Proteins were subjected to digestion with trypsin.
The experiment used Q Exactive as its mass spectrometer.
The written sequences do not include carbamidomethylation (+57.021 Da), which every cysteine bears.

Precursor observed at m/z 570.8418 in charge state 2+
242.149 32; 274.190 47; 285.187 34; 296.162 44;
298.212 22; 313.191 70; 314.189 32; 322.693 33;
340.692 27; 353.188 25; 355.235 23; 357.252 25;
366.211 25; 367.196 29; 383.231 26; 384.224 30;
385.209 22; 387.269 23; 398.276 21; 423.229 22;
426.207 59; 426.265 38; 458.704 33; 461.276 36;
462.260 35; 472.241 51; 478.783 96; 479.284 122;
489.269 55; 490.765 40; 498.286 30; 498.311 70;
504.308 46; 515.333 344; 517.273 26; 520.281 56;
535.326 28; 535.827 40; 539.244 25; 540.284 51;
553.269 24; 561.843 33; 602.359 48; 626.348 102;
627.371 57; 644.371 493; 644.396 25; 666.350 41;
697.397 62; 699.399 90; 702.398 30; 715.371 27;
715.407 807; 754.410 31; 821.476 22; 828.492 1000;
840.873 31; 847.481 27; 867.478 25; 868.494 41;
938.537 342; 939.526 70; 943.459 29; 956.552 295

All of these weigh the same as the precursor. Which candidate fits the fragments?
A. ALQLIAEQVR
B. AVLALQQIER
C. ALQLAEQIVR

Candidate C.

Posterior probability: 0.99
What each peak is:
internal-LQ 242.149
y2 274.190
a3 285.187
b3-NH3 296.162
b3 313.191
y5²⁺ 322.693
internal-LQL 355.235
y3 387.269
a4 398.276
b4 426.265
y8²⁺ 478.783
y4-NH3 498.311
y4 515.333
y9²⁺ 535.326
parent-H2O²⁺ 561.843
b6 626.348
y5 644.371
y6-H2O 697.397
y6 715.407
b7 754.410
y7 828.492
b8 867.478
y8-H2O 938.537
y8-NH3 939.526
y8 956.552